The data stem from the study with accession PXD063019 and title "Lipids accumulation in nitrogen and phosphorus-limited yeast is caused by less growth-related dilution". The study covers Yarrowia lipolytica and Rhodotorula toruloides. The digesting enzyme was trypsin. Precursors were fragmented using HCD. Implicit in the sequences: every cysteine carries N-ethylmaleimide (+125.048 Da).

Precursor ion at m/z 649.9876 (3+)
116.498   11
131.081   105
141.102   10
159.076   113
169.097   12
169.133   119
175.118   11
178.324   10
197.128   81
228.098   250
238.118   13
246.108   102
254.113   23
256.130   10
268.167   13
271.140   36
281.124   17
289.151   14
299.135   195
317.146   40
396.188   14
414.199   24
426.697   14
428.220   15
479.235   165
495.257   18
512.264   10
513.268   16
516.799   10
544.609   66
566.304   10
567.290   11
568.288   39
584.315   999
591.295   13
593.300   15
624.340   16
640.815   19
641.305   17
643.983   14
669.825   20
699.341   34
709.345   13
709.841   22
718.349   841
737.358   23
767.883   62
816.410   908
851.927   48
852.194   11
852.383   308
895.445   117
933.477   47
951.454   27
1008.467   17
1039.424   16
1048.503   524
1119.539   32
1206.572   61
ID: SASAPVPSSRPPDDPPQSR (prob. 0.99)
Elemental formula: C81H130N26O30
Theoretical neutral mass: 1946.9446 Da
Precursor error: -1.9 ppm
Measured neutral mass: 1946.941 Da
Order taken from the database: S1-A2, S8-R10, P11-D13, P15-S18
Matched peaks: 131.081 is a2, 141.102 is internal AP-CO, 159.076 is b2, 169.097 is internal AP, 169.133 is internal PV-CO, 175.118 is y1, 197.128 is internal PV, 228.098 is b3-H2O, 238.118 is internal SAP-H2O, 246.108 is b3, 256.130 is internal SAP, 268.167 is internal APV, 289.151 is a4, 299.135 is b4-H2O, 317.146 is b4, 396.188 is b5-H2O, 414.199 is b5, 495.257 is b6-H2O, 513.268 is b6, 566.304 is y5-H2O, 567.290 is y5-NH3, 568.288 is y16+++, 584.315 is y5, 643.983 is precursor-H2O+++, 669.825 is y12++, 699.341 is y6, 709.345 is y13-H2O++, 709.841 is y13-NH3++, 718.349 is y13++, 767.883 is y14++, 816.410 is y15++, 851.927 is y16++, 895.445 is y17++, 1008.467 is y9